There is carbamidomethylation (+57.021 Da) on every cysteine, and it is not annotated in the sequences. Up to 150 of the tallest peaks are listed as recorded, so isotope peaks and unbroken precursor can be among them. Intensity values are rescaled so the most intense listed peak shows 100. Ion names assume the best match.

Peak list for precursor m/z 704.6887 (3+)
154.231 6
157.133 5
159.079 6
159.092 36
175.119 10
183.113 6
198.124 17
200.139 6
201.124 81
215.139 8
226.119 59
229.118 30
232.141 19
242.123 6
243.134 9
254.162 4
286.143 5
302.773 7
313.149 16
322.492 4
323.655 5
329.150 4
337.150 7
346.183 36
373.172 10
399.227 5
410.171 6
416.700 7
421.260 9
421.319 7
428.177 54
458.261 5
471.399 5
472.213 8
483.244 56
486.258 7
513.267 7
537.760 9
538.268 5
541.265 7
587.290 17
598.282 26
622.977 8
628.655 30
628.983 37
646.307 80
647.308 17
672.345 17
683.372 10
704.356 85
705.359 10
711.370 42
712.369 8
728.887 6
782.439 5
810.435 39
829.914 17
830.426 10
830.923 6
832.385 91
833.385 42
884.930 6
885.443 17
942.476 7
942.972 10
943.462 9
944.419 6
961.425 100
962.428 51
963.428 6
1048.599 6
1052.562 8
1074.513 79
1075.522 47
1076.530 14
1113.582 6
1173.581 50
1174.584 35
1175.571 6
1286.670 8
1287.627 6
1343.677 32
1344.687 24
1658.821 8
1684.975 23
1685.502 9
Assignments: 175.119 y1 +R, 232.141 y2 +G, 346.183 y3 +N, 483.244 y4 +H, 242.123 y4²⁺, 646.307 y5 +Y, 323.655 y5²⁺, 832.385 y6 +W, 416.700 y6²⁺, 961.425 y7 +E, 1074.513 y8 +I, 537.760 y8²⁺, 1173.581 y9 +V, 587.290 y9²⁺, 1286.670 y10 +L, 1343.677 y11 +G, 672.345 y11²⁺, 728.887 y12²⁺ +L, 1658.821 y14 +SD, 829.914 y14²⁺, 942.476 y16²⁺ +PQ, 628.655 y16³⁺, 229.118 b2 +VE, 541.265 b5 +PQS, 472.213 y7-H2O²⁺, 884.930 y15-H2O²⁺, 885.443 y15-NH3²⁺, 201.124 a2, 513.267 a5, 198.124 int(PQ-CO), 215.139 int(IE-CO), 226.119 int(PQ), 243.134 int(IE), 313.149 int(PQS), 373.172 int(SDLG), 399.227 int(DLGL), 428.177 int(PQSD), 598.282 int(PQSDLG), 159.092 imm. W, 647.308 y5 M+1, 833.385 y6 M+1, 942.972 y16²⁺ M+1, 962.428 y7 M+1, 963.428 y7 M+2, 1075.522 y8 M+1, 1076.530 y8 M+2, 1174.584 y9 M+1, 1344.687 y11 M+1
Proposed peptides: {"VEPQSDLGLVIEWYHNGR": "99%"}
Modified residues: none; Calculated monoisotopic mass: 2111.0436 Da; Error: +0.3 ppm; Explained intensity: 75%; Bond coverage: 15 of 17; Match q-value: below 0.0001; Protein: Titin (sls, Q9I7U4); Position in protein: 1048-1065; Organism: Drosophila melanogaster; Observed mass: 2111.044 Da

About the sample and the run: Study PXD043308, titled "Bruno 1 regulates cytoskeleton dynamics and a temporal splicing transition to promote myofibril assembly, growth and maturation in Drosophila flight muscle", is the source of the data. Organism(s): Drosophila melanogaster. Recorded for this sample: material: flight muscle. For digestion, trypsin was used. Spectra were acquired by HCD fragmentation; the instrument was Q Exactive HF.